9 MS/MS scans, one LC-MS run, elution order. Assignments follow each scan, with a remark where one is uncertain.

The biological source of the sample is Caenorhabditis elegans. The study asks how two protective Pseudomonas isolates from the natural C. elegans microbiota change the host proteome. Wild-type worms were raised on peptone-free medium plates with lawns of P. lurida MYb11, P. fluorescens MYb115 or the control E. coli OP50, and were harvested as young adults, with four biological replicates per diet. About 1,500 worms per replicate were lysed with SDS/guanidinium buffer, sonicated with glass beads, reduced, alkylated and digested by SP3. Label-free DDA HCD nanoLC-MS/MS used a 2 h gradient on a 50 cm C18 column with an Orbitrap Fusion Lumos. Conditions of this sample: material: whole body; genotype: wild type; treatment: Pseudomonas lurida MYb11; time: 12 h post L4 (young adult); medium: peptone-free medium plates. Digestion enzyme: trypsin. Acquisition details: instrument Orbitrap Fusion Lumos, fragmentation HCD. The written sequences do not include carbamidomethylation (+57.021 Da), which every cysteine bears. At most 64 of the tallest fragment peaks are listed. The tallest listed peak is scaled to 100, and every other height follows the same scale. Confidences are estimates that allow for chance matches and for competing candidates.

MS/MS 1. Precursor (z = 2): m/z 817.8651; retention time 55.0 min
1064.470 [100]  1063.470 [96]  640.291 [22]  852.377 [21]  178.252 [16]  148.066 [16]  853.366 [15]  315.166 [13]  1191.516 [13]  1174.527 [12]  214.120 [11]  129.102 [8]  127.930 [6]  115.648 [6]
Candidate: VNTEQPNPDYAACR, probability 90%
Cleavages seen: 6 of 13
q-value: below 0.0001
Residues the ladder does not order: V1-N2, P6-N7, P8-D9, Y10-R14
Ions assigned: b(2)+ 214.120, b(3)+ 315.166, y(5)+ 640.291, y(7)+ 852.377, y(9)+ 1063.470, y(9)+ M+1 1064.470, y(10)+ 1191.516

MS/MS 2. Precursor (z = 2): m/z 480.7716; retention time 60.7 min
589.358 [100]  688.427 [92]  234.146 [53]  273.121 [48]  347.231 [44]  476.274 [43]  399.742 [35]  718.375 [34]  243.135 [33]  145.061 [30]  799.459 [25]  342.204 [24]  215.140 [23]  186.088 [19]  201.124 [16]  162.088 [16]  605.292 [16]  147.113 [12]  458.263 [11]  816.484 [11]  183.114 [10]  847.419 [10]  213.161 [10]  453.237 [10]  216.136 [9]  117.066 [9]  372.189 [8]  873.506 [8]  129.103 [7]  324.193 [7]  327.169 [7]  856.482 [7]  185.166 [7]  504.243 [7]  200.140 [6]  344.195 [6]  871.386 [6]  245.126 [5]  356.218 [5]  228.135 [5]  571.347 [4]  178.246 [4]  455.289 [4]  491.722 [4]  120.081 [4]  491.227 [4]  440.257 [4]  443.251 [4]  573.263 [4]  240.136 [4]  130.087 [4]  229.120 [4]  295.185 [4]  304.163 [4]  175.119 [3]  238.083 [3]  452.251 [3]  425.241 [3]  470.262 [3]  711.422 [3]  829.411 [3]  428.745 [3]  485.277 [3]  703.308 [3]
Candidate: SGQVLEISK, probability 99%
Cleavages seen: 8 of 8
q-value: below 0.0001
Residues the ladder does not order: none
Ions assigned: a(2)+ 117.066, y(1)-H2O+ 129.103, y(1)-NH3+ 130.087, b(2)+ 145.061, y(1)+ 147.113, int(IS-H2O) 183.114, int(VL-CO) 185.166, int(GQ) 186.088, int(QV-CO) 200.140, int(IS) 201.124, int(VL) 213.161, int(LE-CO) 215.140, y(2)-H2O+ 216.136, int(QV) 228.135, y(2)+ 234.146, int(LE) 243.135, a(3)+ 245.126, b(3)+ 273.121, y(5)++ 295.185, int(VLE-H2O) 324.193, int(VLE) 342.204, a(4)+ 344.195, y(3)+ 347.231, int(LEI) 356.218, b(4)+ 372.189, y(7)-H2O++ 399.742, y(8)-NH3++ 428.745, int(LEIS) 443.251, int(VLEI) 455.289, y(4)-H2O+ 458.263, int(QVLE) 470.262, y(4)+ 476.274, b(5)+ 485.277, y(5)-H2O+ 571.347, y(5)+ 589.358, y(6)+ 688.427, y(7)-NH3+ 799.459, y(7)+ 816.484, y(8)-NH3+ 856.482, y(8)+ 873.506

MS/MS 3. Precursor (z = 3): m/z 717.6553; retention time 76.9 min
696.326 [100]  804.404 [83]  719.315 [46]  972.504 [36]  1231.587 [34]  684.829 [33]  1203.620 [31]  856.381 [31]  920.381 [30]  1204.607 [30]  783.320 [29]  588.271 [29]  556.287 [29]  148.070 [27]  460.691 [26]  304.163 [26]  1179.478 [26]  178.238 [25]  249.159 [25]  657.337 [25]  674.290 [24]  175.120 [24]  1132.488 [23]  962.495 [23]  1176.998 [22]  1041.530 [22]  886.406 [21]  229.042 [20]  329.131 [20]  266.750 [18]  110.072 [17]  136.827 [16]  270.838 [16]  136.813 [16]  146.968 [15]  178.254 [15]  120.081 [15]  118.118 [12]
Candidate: RANVDTFPACVHMM(+15.99)SNER, probability 50% or RANVDTFPACVHM(+15.99)MSNER, probability 40%
Ions assigned under the best match: imm(H) 110.072, imm(F) 120.081, y(1)+ 175.120, y(2)+ 304.163, int(PAC) 329.131, y(7)++ 460.691, b(5)+ 556.287, b(6)+ 657.337, y(11)++ 674.290, b(12)++ 684.829, prec-CH4SO+++ 696.326, y(6)-CH4SO+ 719.315, y(6)+ 783.320, b(7)+ 804.404, y(7)-CH4SO+ 856.381, y(7)+ 920.381, b(9)+ 972.504, y(9)+ 1179.478, b(11)+ 1231.587

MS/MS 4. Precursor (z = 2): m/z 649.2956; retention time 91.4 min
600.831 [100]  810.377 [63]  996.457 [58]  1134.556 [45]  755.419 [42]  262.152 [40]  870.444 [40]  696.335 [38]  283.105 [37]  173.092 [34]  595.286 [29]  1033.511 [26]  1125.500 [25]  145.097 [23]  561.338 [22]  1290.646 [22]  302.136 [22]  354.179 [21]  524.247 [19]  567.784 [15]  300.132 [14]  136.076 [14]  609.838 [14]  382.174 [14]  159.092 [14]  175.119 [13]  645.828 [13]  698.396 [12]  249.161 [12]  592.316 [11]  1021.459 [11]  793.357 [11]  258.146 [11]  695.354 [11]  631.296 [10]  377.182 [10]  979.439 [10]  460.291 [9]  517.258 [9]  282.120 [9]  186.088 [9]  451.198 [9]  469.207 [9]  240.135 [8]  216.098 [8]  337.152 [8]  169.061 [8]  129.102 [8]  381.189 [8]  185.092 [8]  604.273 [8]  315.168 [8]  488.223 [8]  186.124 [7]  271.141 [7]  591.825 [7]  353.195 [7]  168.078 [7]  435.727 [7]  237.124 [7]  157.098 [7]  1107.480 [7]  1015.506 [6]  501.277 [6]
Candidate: TAEWNTAFDSR, probability 99%
Cleavages seen: 9 of 10
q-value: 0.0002
Residues the ladder does not order: T1-A2
Ions assigned: a(2)+ 145.097, imm(W) 159.092, b(2)+ 173.092, y(1)+ 175.119, y(2)+ 262.152, b(3)+ 302.136, y(3)+ 377.182, y(4)+ 524.247, y(5)+ 595.286, y(6)+ 696.335, y(7)-NH3+ 793.357, y(7)+ 810.377, y(8)-NH3+ 979.439, y(8)+ 996.457, y(9)-H2O+ 1107.480, y(9)+ 1125.500

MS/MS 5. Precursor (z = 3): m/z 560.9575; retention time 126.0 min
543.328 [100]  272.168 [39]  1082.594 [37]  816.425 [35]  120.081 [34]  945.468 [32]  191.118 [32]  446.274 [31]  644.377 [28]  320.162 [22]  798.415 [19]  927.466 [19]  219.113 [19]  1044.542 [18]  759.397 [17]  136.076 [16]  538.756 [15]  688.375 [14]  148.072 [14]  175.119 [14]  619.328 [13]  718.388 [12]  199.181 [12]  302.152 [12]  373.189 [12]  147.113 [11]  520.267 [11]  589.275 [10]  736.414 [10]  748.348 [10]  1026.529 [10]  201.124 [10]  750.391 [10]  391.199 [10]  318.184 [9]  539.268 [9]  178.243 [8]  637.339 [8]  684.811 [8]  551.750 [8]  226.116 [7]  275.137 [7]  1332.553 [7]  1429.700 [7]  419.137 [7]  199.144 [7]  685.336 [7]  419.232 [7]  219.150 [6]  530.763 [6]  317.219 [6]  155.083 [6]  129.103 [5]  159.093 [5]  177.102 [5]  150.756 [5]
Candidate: AFTAFVVEGDTPGLTR, probability 99%
Cleavages seen: 11 of 15
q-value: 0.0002
Residues the ladder does not order: A1-F2, F5-V6, G13-T15
Ions assigned: imm(F) 120.081, int(PG) 155.083, y(1)+ 175.119, a(2)+ 191.118, int(VV) 199.144, b(2)+ 219.113, y(5)++ 272.168, b(3)-H2O+ 302.152, int(AFV) 318.184, b(3)+ 320.162, b(4)-H2O+ 373.189, b(4)+ 391.199, int(TAFV) 419.232, y(4)+ 446.274, y(5)+ 543.328, b(6)-H2O+ 619.328, b(6)+ 637.339, y(6)+ 644.377, b(7)-H2O+ 718.388, b(7)+ 736.414, y(7)+ 759.397, y(8)-H2O+ 798.415, y(8)+ 816.425, y(9)-H2O+ 927.466, y(9)+ 945.468, y(10)-H2O+ 1026.529, y(10)+ 1044.542

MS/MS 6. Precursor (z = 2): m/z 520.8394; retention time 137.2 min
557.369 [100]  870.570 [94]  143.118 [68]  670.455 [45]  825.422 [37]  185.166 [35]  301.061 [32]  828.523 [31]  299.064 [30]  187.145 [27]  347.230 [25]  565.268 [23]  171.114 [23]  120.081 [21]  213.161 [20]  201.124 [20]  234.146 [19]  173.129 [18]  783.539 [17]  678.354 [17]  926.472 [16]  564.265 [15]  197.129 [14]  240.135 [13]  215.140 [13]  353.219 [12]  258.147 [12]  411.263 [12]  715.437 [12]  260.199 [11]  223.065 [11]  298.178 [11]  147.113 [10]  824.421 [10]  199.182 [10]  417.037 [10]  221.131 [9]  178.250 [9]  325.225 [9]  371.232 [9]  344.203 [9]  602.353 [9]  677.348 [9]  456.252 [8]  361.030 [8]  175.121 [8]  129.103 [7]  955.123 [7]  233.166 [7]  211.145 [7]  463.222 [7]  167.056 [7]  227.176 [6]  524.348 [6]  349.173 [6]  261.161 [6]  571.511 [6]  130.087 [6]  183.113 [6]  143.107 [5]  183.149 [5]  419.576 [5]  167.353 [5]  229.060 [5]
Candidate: GISLLPISLK, probability 99%
Cleavages seen: 7 of 9
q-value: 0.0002
Residues the ladder does not order: G1-I2, P6-I7
Ions assigned: y(1)-H2O+ 129.103, y(1)-NH3+ 130.087, a(2)+ 143.118, y(1)+ 147.113, b(2)+ 171.114, int(IS-CO) 173.129, int(IS-H2O) 183.113, int(LP-CO) 183.149, int(LL-CO) 199.182, int(IS) 201.124, int(LP) 211.145, int(LL) 227.176, b(3)-H2O+ 240.135, b(3)+ 258.147, y(2)+ 260.199, int(PIS) 298.178, y(3)+ 347.230, b(4)-H2O+ 353.219, b(4)+ 371.232, int(SLLP) 411.263, y(5)+ 557.369, y(6)+ 670.455, y(7)+ 783.539, y(8)+ 870.570

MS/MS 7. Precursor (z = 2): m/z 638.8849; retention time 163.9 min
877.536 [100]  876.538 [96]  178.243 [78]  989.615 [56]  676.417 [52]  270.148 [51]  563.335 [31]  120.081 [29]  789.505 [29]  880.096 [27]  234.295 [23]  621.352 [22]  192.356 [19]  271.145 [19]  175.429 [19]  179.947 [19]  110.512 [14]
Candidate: SSLLSIIQFLR, probability 99%
Cleavages seen: 5 of 10
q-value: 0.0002
Residues the ladder does not order: S1-L3, Q8-R11
Ions assigned: imm(F) 120.081, b(3)-H2O+ 270.148, y(4)+ 563.335, y(5)+ 676.417, y(6)+ 789.505, y(7)+ 876.538, y(7)+ M+1 877.536, y(8)+ 989.615

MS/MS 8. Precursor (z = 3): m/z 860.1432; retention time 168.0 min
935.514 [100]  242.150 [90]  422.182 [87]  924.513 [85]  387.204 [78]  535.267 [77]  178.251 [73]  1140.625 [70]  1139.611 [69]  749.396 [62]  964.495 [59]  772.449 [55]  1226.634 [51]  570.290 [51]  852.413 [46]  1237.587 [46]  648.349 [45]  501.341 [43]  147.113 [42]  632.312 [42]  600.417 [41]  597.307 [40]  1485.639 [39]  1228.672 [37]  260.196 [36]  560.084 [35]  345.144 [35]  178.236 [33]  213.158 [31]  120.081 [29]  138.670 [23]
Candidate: IQILNDNIILTTSGFYGDVLQLK, probability 90%
Cleavages seen: 10 of 22
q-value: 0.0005
Residues the ladder does not order: I1-Q2, I3-I8, I9-T12, G14-F15, G17-D18, L20-Q21
Ions assigned: imm(F) 120.081, y(1)+ 147.113, b(2)+ 242.150, y(2)+ 260.196, y(4)+ 501.341, y(5)+ 600.417, y(7)+ 772.449, b(8)+ 924.513, y(8)+ 935.514, y(10)+ 1139.611, y(10)+ M+1 1140.625, y(11)+ 1226.634

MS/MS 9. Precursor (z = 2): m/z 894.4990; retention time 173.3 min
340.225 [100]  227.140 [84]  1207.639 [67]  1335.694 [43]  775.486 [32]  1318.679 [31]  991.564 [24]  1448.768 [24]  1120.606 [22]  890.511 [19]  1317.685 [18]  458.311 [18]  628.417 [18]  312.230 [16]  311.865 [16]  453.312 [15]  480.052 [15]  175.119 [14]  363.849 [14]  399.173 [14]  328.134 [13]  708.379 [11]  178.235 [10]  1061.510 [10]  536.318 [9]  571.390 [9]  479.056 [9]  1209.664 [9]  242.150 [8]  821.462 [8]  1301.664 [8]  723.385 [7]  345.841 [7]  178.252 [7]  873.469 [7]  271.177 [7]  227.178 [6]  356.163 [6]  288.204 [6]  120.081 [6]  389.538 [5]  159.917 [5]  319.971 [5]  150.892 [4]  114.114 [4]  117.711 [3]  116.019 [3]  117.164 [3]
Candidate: (+42.01)-ALLLQSETDFGLGLLR, probability 99%
Cleavages seen: 13 of 15
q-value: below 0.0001
Residues the ladder does not order: A1-L2, G13-L14
Ions assigned: imm(F) 120.081, y(1)+ 175.119, b(2)+ 227.140, int(LL) 227.178, int(LQ) 242.150, y(2)-NH3+ 271.177, y(2)+ 288.204, a(3)+ 312.230, b(3)+ 340.225, b(4)+ 453.312, y(4)+ 458.311, y(5)+ 571.390, y(6)+ 628.417, y(7)+ 775.486, y(8)+ 890.511, y(9)+ 991.564, y(10)+ 1120.606, y(11)+ 1207.639, y(12)-H2O+ 1317.685, y(12)-NH3+ 1318.679, y(12)+ 1335.694, y(13)+ 1448.768